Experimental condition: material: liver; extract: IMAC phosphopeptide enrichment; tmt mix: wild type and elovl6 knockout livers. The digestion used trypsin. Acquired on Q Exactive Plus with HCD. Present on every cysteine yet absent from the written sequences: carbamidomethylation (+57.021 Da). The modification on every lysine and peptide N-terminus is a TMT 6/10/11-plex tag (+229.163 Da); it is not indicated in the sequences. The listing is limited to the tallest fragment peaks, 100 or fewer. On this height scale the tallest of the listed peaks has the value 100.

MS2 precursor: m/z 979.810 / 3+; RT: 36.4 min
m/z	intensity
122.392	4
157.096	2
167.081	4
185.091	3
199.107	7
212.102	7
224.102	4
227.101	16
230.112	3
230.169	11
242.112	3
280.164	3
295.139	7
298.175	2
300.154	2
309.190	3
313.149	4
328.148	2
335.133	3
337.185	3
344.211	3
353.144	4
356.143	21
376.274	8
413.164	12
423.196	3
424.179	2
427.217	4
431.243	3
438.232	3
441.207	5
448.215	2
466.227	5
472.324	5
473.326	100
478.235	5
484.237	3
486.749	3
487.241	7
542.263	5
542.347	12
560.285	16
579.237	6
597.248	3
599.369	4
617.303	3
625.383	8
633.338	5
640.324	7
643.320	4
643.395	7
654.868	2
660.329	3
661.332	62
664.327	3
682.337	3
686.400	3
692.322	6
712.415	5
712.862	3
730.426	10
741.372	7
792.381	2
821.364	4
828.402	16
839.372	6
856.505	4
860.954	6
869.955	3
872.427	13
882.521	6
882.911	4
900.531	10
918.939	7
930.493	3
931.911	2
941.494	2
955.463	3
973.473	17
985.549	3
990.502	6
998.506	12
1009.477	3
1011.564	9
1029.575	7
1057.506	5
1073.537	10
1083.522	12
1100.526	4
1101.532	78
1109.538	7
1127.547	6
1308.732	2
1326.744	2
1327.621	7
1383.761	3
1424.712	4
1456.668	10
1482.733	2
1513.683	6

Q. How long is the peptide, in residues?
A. It has 23 residues.

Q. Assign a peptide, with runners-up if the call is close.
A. NSETPNTQPEEGPSIEGLSTS(ph)PK
Confidence: near certain
Competing matches: -

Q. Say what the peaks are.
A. 157.096 int. PS-CO | 167.081 int. PS-H2O | 185.091 int. PS | 199.107 int. TP | 212.102 int. PN | 224.102 int. GPS-H2O | 227.101 int. PE | 230.112 int. TQ | 230.169 cleaved tag | 242.112 int. GPS | 280.164 int. PSI-H2O | 295.139 int. TPN-H2O | 298.175 int. PSI | 300.154 int. IEG | 313.149 int. TPN | 328.148 int. ETP | 344.211 b1 | 356.143 int. PEE | 376.274 y1 | 413.164 int. PEEG | 427.217 int. PSIE | 431.243 b2 | 441.207 int. PNTQ | 473.326 y2 | 484.237 int. PSIEG | 542.347 y3-H3PO4 | 560.285 b3 | 597.248 int. PEEGPS | 633.338 a4 | 640.324 y3 | 643.320 b4-H2O | 643.395 y4-H3PO4 | 661.332 b4 | 712.862 y11(2+) | 730.426 y5-H3PO4 | 741.372 y4 | 828.402 y5 | 869.955 y15-H3PO4(2+) | 872.427 b6 | 900.531 y7-H3PO4 | 918.939 y15(2+) | 941.494 y6 | 955.463 b7-H2O | 973.473 b7 | 998.506 y7 | 1029.575 y8-H3PO4 | 1073.537 a8 | 1083.522 b8-H2O | 1101.532 b8 | 1109.538 y8-H2O | 1127.547 y8 | 1326.744 y11-H3PO4 | 1327.621 b10 | 1383.761 y12-H3PO4 | 1424.712 y11 | 1456.668 b11 | 1513.683 b12

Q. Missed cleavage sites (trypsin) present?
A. No site was missed.

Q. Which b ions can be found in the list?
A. b1, b2, b3, b4, b6, b7, b8, b10, b11 and b12.